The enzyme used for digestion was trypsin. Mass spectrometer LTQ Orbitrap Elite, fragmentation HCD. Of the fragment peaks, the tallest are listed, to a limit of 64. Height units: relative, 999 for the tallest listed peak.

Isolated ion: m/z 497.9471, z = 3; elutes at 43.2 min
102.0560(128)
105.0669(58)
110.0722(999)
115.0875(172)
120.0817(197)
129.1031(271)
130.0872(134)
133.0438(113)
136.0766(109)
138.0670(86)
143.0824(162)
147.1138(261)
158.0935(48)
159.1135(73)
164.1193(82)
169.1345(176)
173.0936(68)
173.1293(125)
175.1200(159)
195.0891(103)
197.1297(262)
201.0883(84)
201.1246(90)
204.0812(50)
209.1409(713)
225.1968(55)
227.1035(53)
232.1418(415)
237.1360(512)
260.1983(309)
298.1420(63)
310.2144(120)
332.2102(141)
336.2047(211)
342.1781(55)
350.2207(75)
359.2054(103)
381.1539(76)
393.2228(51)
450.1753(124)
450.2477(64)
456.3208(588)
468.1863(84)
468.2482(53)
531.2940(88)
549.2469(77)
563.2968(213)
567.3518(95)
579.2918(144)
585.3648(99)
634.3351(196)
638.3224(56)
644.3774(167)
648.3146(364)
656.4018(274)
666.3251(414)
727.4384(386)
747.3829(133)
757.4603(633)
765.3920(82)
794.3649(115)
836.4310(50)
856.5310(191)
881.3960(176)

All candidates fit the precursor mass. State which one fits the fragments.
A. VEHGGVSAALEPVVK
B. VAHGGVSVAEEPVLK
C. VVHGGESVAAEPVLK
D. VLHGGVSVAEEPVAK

Which one? C, VVHGGESVAAEPVLK.

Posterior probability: 99%
Assigned peaks: y1 at 147.11 | y2 at 260.20 | y4 at 456.32 | y5 at 585.36 | y6 at 656.40 | y7 at 727.44 | b3 at 336.20 | b4 at 393.22 | b5 at 450.25 | b6 at 579.29 | b7 at 666.33 | b8 at 765.39 | b9 at 836.43 | y1-H2O at 129.10 | y1-NH3 at 130.09 | y5-H2O at 567.35 | b7-H2O at 648.31 | b8-H2O at 747.38 | internal-AEP at 298.14 | internal-PVL at 310.21 | internal-HGGE at 381.15 | imm. E at 102.06 | imm. H at 110.07
Probably co-isolated: HVILLADGR (2+), giving y1 at 175.12 | y2 at 232.14 | b2 at 237.14 | b3 at 350.22 | y5 at 531.29 | y6 at 644.38 | y7 at 757.46 | y8 at 856.53